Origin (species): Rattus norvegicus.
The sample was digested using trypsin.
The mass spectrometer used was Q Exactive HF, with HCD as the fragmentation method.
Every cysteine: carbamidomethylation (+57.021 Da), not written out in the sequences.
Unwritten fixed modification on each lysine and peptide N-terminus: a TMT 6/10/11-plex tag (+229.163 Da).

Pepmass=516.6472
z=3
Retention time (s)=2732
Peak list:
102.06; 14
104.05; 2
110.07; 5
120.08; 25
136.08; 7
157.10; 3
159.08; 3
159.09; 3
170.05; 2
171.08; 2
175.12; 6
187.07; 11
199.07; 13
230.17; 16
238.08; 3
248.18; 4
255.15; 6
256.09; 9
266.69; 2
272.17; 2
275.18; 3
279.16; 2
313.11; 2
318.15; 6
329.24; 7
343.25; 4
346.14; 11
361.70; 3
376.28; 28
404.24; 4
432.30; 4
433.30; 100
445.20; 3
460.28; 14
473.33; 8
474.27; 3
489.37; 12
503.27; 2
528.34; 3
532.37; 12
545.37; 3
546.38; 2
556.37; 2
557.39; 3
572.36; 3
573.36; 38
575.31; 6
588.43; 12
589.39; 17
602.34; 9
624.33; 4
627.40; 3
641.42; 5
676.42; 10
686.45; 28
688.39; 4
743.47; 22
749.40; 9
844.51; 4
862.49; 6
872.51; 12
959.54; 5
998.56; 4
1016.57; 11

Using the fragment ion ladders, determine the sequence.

The precursor is at m/z 516.6472, its charge is 3+, and its neutral mass is 1546.920 Da.

Series: y; read from: C-terminus; start: water plus a proton (19.018):
y1 376.28: +357.26 = K(+229.16)
y2 433.30: +57.02 = G
y3 532.37: +99.07 = V
y4 589.39: +57.02 = G
y5 676.42: +87.03 = S
y? 862.49: +186.07 = maybe W, or A + D, or E + G; order not shown
The last y ion falls 685.44 short of MH+, which corresponds to an unassigned stretch

With a proton (1.007) as the starting point, the b ladder from the N-terminus reads:
b1 329.24: +328.23 = V with the terminal +229.16
b2 460.28: +131.04 = M
b3 573.36: +113.08 = L/I
b4 686.45: +113.09 = L/I
b5 743.47: +57.02 = G
b6 872.51: +129.04 = E
b7 959.54: +87.03 = S
b8 1016.57: +57.03 = G
Going from the last b ion to the whole peptide (MH+ minus water): 513.35 = maybe K(+229.16) + R; order not shown

VMLLGESGVGK, calculated mass 1546.916 Da, is the peptide that was matched. Telling L from I takes more than these masses.

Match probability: 0.90
Also possible: MVLIGESGVGK (prob. 0.10)
Fragment matches for the first candidate:
| m/z | ion |
|---|---|
| 102.06 | immonium E |
| 104.05 | immonium M |
| 157.10 | internal GV |
| 159.08 | internal GE-CO |
| 187.07 | internal GE |
| 230.17 | whole tag |
| 266.69 | y(3) 2+ |
| 329.24 | b(1) |
| 376.28 | y(1) |
| 433.30 | y(2) |
| 460.28 | b(2) |
| 532.37 | y(3) |
| 545.37 | a(3) |
| 572.36 | y(4)-NH3 |
| 573.36 | b(3) |
| 589.39 | y(4) |
| 676.42 | y(5) |
| 686.45 | b(4) |
| 743.47 | b(5) |
| 844.51 | a(6) |
| 862.49 | y(7) |
| 872.51 | b(6) |
| 959.54 | b(7) |
| 998.56 | b(8)-H2O |
| 1016.57 | b(8) |